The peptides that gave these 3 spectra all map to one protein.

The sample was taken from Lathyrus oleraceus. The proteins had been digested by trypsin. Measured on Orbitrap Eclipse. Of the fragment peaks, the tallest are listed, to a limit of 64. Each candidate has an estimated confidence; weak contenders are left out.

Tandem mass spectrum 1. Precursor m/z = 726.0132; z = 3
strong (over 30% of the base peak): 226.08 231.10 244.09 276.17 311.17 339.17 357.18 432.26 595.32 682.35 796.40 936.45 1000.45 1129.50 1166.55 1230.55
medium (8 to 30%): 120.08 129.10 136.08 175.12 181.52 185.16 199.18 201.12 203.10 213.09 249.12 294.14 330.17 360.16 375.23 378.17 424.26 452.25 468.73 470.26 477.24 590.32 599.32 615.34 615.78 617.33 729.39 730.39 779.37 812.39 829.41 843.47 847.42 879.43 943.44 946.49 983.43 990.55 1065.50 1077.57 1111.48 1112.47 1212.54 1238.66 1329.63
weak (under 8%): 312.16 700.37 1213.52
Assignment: ENLLFTEVTEGM(ox)NSYGVTR (secure)
Fragment assignments: 120.08: immonium F, 136.08: immonium Y, 175.12: y1, 201.12: internal VT, 203.10: internal TE-CO, 213.09: internal TE-H2O, 226.08: b2-H2O, 231.10: internal TE, 244.09: b2, 249.12: internal FT, 276.17: y2, 312.16: internal TEV-H2O, 330.17: internal TEV, 339.17: b3-H2O, 357.18: b3, 360.16: internal FTE-H2O, 375.23: y3, 378.17: internal FTE, 432.26: y4, 452.25: b4-H2O, 470.26: b4, 595.32: y5, 599.32: b5-H2O, 615.78: y11++, 617.33: b5, 682.35: y6, 700.37: b6-H2O, 779.37: y7-NH3, 796.40: y7, 829.41: b7-H2O, 847.42: b7, 879.43: y8-CH4SO, 936.45: y9-CH4SO, 943.44: y8, 946.49: b8, 983.43: y9-NH3, 1000.45: y9, 1065.50: y10-CH4SO, 1112.47: y10-NH3, 1129.50: y10, 1166.55: y11-CH4SO, 1212.54: y11-H2O, 1213.52: y11-NH3, 1230.55: y11, 1329.63: y12

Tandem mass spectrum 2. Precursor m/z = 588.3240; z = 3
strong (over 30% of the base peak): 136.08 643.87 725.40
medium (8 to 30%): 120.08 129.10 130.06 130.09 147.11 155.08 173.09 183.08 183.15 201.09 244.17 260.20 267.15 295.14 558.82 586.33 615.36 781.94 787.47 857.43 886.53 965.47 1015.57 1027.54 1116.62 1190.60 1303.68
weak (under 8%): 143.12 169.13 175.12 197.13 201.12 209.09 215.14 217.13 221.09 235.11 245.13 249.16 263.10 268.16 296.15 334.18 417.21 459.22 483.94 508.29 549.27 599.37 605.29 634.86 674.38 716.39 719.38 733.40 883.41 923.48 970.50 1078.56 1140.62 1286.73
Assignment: EAIYGLTEVLREEIK (secure)
Fragment assignments: 129.10: y1-H2O, 130.09: y1-NH3, 136.08: immonium Y, 147.11: y1, 173.09: a2, 183.08: b2-H2O, 197.13: internal LT-H2O, 201.09: b2, 215.14: internal LT, 221.09: internal YG, 260.20: y2, 334.18: internal IYG, 459.22: b4-H2O, 483.94: y12+++, 508.29: y8++, 558.82: y9++, 615.36: y10++, 634.86: y11-H2O++, 643.87: y11++, 674.38: y5, 716.39: y12-H2O++, 725.40: y12++, 781.94: y13++, 787.47: y6, 886.53: y7, 1015.57: y8, 1116.62: y9, 1286.73: y11

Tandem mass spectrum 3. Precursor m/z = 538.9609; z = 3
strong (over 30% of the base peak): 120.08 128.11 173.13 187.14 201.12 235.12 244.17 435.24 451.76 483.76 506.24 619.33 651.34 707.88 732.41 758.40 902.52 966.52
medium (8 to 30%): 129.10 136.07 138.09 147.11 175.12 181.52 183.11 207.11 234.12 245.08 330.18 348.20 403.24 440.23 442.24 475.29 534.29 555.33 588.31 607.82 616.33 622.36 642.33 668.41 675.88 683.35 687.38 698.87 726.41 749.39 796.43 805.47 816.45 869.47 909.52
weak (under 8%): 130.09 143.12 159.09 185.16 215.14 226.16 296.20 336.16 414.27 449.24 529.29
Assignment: VTISFTPHLIPM(ox)SR (secure)
Fragment assignments: 120.08: immonium F, 173.13: a2, 175.12: y1, 183.11: b2-H2O, 187.14: internal TI-CO, 201.12: b2, 215.14: internal TI, 235.12: internal PH, 296.20: b3-H2O, 336.16: internal SFT, 348.20: internal PHL, 403.24: y7-CH4SO++, 435.24: y7++, 442.24: b8++, 451.76: y8-CH4SO++, 483.76: y8++, 506.24: y4, 534.29: y9++, 555.33: y5-CH4SO, 607.82: y10++, 619.33: y5, 642.33: y11-H2O++, 651.34: y11++, 668.41: y6-CH4SO, 675.88: y12-CH4SO++, 698.87: y12-H2O++, 707.88: y12++, 726.41: y13-CH4SO++, 732.41: y6, 749.39: y13-H2O++, 758.40: y13++, 805.47: y7-CH4SO, 869.47: y7, 902.52: y8-CH4SO, 966.52: y8

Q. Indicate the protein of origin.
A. Probable N-acetyl-gamma-glutamyl-phosphate reductase, chloroplastic (KIW84_063014, A0A9D5A921, Pisum sativum).

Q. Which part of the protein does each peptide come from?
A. EAIYGLTEVLREEIK (193-207), ENLLFTEVTEGMNSYGVTR (257-275), VTISFTPHLIPMSR (294-307).

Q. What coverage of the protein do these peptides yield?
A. Coverage 12% (48/413 residues).